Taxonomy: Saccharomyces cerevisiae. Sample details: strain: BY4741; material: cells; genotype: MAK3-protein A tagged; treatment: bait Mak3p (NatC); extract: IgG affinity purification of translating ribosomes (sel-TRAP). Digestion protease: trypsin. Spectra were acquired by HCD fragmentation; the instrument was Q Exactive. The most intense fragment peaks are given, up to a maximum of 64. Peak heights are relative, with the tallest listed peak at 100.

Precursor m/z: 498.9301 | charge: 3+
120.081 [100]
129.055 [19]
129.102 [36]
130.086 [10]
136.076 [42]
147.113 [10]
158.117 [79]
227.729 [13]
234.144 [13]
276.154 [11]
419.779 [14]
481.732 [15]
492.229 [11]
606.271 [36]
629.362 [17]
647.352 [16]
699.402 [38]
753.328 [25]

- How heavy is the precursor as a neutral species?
  With 1.00728 as the proton mass, (m/z − 1.00728) × 3 = 1493.768 Da.

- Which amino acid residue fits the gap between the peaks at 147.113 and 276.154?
  The spacing comes out at 129.041. That corresponds to glutamate (E), residue mass 129.043.

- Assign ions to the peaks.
  147.11 y1 +K, 276.15 y2 +E, 492.23 y4 +SE, 606.27 y5 +N, 629.36 b6, 129.10 y1-H2O, 130.09 y1-NH3, 120.08 immonium F

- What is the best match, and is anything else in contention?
  KVNLSSLFNSEEK (almost certain, 99%)